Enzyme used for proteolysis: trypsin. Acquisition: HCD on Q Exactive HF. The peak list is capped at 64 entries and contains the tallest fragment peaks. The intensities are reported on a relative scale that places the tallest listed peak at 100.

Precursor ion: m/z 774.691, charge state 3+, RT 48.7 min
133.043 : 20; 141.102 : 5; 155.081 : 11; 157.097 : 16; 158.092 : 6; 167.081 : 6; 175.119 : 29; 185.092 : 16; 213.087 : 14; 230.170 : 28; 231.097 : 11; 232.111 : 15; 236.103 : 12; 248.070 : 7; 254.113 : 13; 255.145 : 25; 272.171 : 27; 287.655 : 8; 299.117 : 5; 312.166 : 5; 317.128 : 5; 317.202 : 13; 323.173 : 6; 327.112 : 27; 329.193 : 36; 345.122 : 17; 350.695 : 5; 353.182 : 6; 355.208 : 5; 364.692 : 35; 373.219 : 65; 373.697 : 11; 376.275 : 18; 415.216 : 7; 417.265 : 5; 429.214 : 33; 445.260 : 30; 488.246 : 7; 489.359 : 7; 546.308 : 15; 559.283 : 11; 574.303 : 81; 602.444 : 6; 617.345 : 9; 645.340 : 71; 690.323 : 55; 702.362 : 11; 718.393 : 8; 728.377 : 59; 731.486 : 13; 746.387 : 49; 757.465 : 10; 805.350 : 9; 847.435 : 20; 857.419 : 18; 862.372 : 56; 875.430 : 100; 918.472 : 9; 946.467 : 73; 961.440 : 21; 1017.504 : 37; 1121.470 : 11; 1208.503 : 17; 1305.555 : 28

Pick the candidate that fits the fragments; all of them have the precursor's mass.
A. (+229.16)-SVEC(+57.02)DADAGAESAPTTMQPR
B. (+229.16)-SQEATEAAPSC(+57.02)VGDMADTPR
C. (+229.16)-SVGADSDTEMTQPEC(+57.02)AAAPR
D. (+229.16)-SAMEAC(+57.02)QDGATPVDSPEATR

B ((+229.16)-SQEATEAAPSC(+57.02)VGDMADTPR). How many b and y ions does each candidate match? 3 for A, 20 for B, 4 for C and 2 for D.

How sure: very high, 99%
Fragment assignments: 133.043 [imm. C(cam)], 157.097 [internal VG], 158.092 [y1-NH3+], 167.081 [internal PS-H2O], 175.119 [y1+], 185.092 [internal PS], 213.087 [internal TE-H2O], 230.170 [tag ion], 231.097 [internal TE], 248.070 [internal SC(+57.02)], 255.145 [y2-NH3+], 272.171 [y2+], 317.128 [internal C(+57.02)VG], 317.202 [b1+], 327.112 [internal PSC(+57.02)-H2O], 345.122 [internal PSC(+57.02)], 355.208 [y3-H2O+], 373.219 [y3+], 417.265 [a2+], 445.260 [b2+], 488.246 [y4+], 546.308 [a3+], 559.283 [y5+], 574.303 [b3+], 617.345 [a4+], 645.340 [b4+], 690.323 [y6+], 718.393 [a5+], 728.377 [b5-H2O+], 746.387 [b5+], 805.350 [y7+], 847.435 [a6+], 857.419 [b6-H2O+], 862.372 [y8+], 875.430 [b6+], 918.472 [a7+], 946.467 [b7+], 961.440 [y9+], 1017.504 [b8+], 1121.470 [y10+], 1208.503 [y11+], 1305.555 [y12+]